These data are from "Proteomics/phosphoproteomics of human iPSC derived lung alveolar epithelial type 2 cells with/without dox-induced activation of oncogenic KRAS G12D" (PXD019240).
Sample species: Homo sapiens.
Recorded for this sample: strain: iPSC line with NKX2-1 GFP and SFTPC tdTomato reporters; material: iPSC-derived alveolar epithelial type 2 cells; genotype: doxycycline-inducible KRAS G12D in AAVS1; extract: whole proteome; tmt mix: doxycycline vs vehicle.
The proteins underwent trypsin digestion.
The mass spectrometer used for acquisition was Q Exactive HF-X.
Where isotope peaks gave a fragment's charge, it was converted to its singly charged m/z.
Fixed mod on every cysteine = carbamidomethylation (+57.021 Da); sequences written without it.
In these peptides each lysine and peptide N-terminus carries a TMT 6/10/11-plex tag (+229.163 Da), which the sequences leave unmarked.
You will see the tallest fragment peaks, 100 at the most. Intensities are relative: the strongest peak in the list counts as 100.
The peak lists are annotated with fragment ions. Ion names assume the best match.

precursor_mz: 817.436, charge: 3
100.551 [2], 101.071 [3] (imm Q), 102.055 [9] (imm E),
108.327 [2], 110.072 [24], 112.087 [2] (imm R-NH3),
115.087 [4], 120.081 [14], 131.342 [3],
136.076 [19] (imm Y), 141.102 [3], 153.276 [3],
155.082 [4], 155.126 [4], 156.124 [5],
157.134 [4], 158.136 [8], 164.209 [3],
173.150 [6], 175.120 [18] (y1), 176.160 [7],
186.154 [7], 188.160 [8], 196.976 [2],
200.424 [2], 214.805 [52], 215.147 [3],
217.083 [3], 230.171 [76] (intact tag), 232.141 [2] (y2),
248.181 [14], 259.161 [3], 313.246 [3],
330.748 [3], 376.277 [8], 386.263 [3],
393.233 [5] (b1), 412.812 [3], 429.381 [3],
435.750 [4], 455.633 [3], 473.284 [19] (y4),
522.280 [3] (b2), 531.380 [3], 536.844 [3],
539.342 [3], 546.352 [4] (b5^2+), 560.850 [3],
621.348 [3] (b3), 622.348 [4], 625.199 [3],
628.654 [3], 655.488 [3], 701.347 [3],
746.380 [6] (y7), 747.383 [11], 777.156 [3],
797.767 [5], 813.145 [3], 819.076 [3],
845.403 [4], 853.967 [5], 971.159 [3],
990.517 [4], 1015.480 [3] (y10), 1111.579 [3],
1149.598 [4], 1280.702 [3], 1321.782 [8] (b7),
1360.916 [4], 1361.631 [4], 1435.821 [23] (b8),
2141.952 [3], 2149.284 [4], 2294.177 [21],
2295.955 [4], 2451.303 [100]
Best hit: YEVLKTENPGDASDLQGR
ID confidence: 99%
Mods: only the fixed ones | Molecular formula: C100[13C]8H174N26[15N]2O36 | Theoretical neutral mass: 2449.2855 Da | From protein: Periplakin (PPL, O60437) | Location: 488-505 | Protein's organism: Homo sapiens | Neutral mass: 2449.286 Da